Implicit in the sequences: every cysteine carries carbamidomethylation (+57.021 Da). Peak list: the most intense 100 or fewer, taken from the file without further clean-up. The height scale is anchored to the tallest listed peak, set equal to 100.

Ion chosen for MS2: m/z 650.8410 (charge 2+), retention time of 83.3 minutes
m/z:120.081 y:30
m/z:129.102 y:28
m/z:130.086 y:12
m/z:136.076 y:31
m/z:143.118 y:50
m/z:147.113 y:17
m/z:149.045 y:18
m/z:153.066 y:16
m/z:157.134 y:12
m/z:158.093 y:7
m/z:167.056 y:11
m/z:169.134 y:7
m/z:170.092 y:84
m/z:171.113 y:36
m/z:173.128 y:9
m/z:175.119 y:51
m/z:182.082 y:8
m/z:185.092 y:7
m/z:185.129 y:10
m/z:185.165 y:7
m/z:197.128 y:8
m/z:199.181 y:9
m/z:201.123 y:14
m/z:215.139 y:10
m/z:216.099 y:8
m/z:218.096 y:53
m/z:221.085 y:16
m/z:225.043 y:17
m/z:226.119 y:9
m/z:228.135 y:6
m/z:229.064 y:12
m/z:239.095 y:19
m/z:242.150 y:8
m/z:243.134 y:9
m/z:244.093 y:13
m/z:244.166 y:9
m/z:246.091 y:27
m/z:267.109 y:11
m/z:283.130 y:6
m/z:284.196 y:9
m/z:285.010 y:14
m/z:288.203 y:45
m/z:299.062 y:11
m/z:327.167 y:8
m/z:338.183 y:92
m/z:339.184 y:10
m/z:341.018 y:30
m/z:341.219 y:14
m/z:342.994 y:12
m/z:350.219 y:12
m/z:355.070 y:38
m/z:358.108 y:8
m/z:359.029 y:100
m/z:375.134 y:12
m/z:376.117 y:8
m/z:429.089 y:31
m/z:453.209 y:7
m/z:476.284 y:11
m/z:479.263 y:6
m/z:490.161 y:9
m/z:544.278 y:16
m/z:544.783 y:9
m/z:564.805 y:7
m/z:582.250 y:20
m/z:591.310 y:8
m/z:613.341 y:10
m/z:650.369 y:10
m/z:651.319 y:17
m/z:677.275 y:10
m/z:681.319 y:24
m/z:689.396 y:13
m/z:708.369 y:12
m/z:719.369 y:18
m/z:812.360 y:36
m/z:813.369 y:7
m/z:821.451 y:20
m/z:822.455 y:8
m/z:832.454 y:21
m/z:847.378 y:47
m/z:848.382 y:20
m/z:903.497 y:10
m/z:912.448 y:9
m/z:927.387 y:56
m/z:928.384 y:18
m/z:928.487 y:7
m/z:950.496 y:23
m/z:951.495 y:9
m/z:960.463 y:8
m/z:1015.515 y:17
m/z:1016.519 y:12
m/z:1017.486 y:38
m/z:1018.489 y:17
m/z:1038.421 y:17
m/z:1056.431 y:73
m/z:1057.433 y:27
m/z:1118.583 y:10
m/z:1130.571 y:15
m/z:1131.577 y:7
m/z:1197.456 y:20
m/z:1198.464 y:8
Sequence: AVIGIGIEEEDR (confidence 0.99)
Modifications: none | Chemical formula: C55H93N15O21 | Monoisotopic mass: 1299.6670 Da | Precursor mass error: +0.3 ppm | Share of listed intensity explained: 17% | Backbone bonds with an ion: 6 of 11 | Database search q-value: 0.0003 | Protein match: Pre-mRNA-processing factor 6 (PRPF6, O94906) | Protein positions: 528-539 | Stretches of unproven order: A1-V2, G6-I7, E8-D11
Peaks accounted for: y1 (175.119) | y5 (677.275) | y7 (847.378) | y8 (960.463) | y9 (1017.486) | y10 (1130.571) | b2 (171.113) | b3 (284.196) | b4 (341.219) | y1-17 (158.093) | a2 (143.118) | y7 isotope (848.382) | y9 isotope (1018.489) | y10 isotope (1131.577)
Looks chimeric with: VLHELFGTDIR (2+, m/z 650.36): y2 (288.203) | b3 (350.219) | b4 (479.263) | y6 (708.369) | y7 (821.451) | y8 (950.496)

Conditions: Material from Homo sapiens was analysed. Recorded for this sample: strain: MOLM-14; material: cells; genotype: NRAS G12C; extract: multiplexed kinase inhibitor bead enrichment. Proteins were proteolysed with trypsin. Setup: Q Exactive HF, HCD.